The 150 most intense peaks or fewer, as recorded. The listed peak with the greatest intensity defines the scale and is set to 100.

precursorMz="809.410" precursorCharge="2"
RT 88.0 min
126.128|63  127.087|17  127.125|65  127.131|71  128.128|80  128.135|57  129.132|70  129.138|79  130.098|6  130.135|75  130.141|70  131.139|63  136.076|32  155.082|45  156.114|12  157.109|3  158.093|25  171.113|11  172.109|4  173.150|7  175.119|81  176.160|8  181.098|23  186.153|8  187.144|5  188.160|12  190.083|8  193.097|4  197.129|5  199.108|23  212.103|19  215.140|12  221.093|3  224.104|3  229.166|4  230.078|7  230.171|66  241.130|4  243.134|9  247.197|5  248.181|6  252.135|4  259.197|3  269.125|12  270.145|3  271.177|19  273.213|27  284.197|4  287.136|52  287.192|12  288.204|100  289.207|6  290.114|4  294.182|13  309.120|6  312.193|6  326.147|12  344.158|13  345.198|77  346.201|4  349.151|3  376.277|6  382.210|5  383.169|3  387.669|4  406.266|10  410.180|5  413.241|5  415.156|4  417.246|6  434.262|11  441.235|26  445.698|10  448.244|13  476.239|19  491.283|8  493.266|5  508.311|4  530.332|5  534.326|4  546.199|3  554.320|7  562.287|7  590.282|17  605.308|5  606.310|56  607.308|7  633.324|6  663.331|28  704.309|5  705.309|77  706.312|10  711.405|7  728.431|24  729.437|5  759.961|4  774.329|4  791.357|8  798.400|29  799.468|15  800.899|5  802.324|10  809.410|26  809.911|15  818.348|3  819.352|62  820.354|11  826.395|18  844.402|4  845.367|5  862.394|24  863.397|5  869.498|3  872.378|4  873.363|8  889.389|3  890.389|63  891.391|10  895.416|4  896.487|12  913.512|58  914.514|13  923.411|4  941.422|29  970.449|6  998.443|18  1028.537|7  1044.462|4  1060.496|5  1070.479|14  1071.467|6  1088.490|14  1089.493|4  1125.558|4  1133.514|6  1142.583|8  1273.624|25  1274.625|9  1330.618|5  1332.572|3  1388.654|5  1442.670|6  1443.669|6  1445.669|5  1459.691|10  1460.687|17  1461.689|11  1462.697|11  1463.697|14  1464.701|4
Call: [TMT6plex]-DMNDNAPTIEIR
Reliability: very strong
Formula: C64[13C]4H113N18[15N]O24S; Calculated mass: 1616.8031 Da; Matched intensity: 71%; Bond coverage: 10 of 11; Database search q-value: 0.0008; From protein: Protocadherin 1 (Pcdh1, F7BJK1); Residues: 218-229; Taxon: Mus musculus; Neutral mass: 1616.805 Da; Residues whose order the peaks leave open: P7-T8
Peaks accounted for:
* 175.119 = y1
* 288.204 = y2
* 417.246 = y3
* 530.332 = y4
* 728.431 = y6
* 799.468 = y7
* 913.512 = y8
* 1028.537 = y9
* 1142.583 = y10
* 1273.624 = y11
* 345.198 = b1
* 476.239 = b2
* 590.282 = b3
* 705.309 = b4
* 819.352 = b5
* 890.389 = b6
* 1088.490 = b8
* 1330.618 = b10
* 157.109 = y1-18
* 158.093 = y1-17
* 271.177 = y2-17
* 711.405 = y6-17
* 896.487 = y8-17
* 1125.558 = y10-17
* 802.324 = b5-17
* 872.378 = b6-18
* 873.363 = b6-17
* 1070.479 = b8-18
* 1071.467 = b8-17
* 448.244 = a2
* 562.287 = a3
* 791.357 = a5
* 862.394 = a6
* 1060.496 = a8
* 800.899 = parent-17(2+)
* 809.410 = parent(2+)
* 171.113 = int. PT-28
* 181.098 = int. PT-18
* 187.144 = int. TI-28
* 197.129 = int. TI-18
* 199.108 = int. PT
* 215.140 = int. TI
* 230.078 = int. ND
* 243.134 = int. IE
* 252.135 = int. APT-18
* 270.145 = int. APT
* 294.182 = int. PTI-18
* 312.193 = int. PTI
* 415.156 = int. NDNA
* 441.235 = int. PTIE
* 554.320 = int. PTIEI
* 230.171 = intact tag
* 126.128 = reporter
* 127.125 = reporter
* 127.131 = reporter
* 128.128 = reporter
* 128.135 = reporter
* 129.132 = reporter
* 129.138 = reporter
* 130.135 = reporter
* 130.141 = reporter
* 131.139 = reporter
* 289.207 = y2 M+1
* 346.201 = b1 M+1
* 706.312 = b4 M+1
* 729.437 = y6 M+1
* 809.911 = parent(2+) M+1
* 820.354 = b5 M+1
* 863.397 = a6 M+1
* 891.391 = b6 M+1
* 914.514 = y8 M+1
* 1089.493 = b8 M+1
* 1274.625 = y11 M+1

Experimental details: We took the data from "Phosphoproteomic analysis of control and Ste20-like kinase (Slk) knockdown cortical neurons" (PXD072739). The material is from Mus musculus. The sample: material: cultured cortical neurons; time: 14-15 days in vitro; medium: Basal Medium Eagle with B-27, FBS, glucose, L-glutamine; extract: phosphopeptide enrichment; mixed conditions: control vector (channels 126-128C) and Slk knockdown shRNA (channels 129N-131). enzyme=trypsin. The spectra come from Q Exactive, and fragmentation was by HCD.